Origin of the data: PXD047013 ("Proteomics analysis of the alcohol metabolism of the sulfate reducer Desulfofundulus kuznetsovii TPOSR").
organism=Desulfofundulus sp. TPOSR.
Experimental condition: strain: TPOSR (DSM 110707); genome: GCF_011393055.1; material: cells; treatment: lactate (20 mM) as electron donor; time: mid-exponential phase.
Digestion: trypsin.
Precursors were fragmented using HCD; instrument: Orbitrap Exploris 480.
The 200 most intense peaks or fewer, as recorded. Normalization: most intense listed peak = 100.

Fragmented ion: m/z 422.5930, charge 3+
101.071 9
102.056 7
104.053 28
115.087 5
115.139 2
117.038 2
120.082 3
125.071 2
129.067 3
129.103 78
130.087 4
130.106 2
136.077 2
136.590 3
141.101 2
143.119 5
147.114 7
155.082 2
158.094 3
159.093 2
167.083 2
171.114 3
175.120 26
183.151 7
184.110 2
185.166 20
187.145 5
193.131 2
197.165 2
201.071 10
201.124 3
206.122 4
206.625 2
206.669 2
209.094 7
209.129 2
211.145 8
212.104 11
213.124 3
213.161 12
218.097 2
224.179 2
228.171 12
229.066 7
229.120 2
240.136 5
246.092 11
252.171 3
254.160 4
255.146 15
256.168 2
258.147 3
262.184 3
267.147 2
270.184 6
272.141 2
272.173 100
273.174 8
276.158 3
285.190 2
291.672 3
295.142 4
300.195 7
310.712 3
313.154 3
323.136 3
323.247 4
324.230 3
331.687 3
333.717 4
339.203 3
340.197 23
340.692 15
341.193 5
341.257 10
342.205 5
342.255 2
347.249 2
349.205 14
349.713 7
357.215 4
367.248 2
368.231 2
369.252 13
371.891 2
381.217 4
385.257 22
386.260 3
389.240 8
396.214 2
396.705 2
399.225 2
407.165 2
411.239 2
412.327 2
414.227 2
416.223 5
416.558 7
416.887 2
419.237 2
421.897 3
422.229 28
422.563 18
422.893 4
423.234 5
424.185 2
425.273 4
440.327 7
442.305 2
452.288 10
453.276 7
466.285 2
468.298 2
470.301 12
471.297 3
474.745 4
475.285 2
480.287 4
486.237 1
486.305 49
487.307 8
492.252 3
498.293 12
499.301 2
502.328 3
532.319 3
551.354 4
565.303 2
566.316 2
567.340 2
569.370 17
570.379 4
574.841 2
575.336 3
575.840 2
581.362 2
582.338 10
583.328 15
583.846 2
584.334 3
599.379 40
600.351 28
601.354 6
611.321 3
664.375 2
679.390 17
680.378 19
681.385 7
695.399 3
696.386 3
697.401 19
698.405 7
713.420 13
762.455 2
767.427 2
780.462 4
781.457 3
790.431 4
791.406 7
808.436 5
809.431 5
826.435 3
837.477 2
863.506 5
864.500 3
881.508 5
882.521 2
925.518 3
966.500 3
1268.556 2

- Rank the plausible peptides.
  VKLVEPNTIPR - 0.98

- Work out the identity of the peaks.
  [(272.173, "y2"), (486.305, "y4"), (600.351, "y5"), (175.120, "y1"), (340.197, "y6-H2O++"), (385.257, "y3"), (185.166, "int(LV-CO)"), (697.401, "y6"), (680.378, "y6-NH3"), (679.390, "y6-H2O"), (569.370, "b5"), (340.692, "y6-NH3++"), (255.146, "y2-NH3"), (583.328, "y5-NH3"), (349.205, "y6++"), (213.161, "int(LV)"), (470.301, "int(KLVE)"), (228.171, "b2"), (212.104, "int(PN)"), (582.338, "y5-H2O"), (341.257, "b3"), (273.174, "y2 isotope"), (211.145, "b2-NH3"), (487.307, "y4 isotope"), (681.385, "y6-NH3 isotope"), (102.056, "immonium E"), (698.405, "y6 isotope"), (440.327, "b4"), (601.354, "y5 isotope"), (809.431, "y7-NH3"), (808.436, "y7-H2O"), (863.506, "b8-H2O"), (342.205, "int(LVE)"), (881.508, "b8"), (341.193, "y6-NH3++ isotope"), (323.247, "b3-H2O"), (333.717, "b6++"), (295.142, "int(PNT-H2O)"), (551.354, "b5-H2O"), (780.462, "b7"), (826.435, "y7"), (201.124, "int(VE-CO)"), (584.334, "y5-NH3 isotope"), (925.518, "y8"), (313.154, "int(PNT)"), (136.590, "y2++"), (158.094, "y1-NH3"), (324.230, "b3-NH3"), (291.672, "y5-H2O++"), (386.260, "y3 isotope"), (575.336, "y10-NH3++"), (229.120, "int(VE)"), (412.327, "a4"), (574.841, "y10-H2O++"), (368.231, "y3-NH3"), (468.298, "y4-H2O"), (184.110, "int(PN-CO)"), (583.846, "y10++"), (575.840, "y10-NH3++ isotope"), (762.455, "b7-H2O"), (285.190, "b5++"), (193.131, "y3++"), (367.248, "y3-H2O")]

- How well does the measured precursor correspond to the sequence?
  The theoretical m/z is 422.5907, which gives an error of +5.4 ppm.

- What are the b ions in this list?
  b2, b3, b4, b5, b6, b7 and b8.

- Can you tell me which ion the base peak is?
  Peak m/z 272.173 -> y2: the last 2 residues (PR), charge 1+.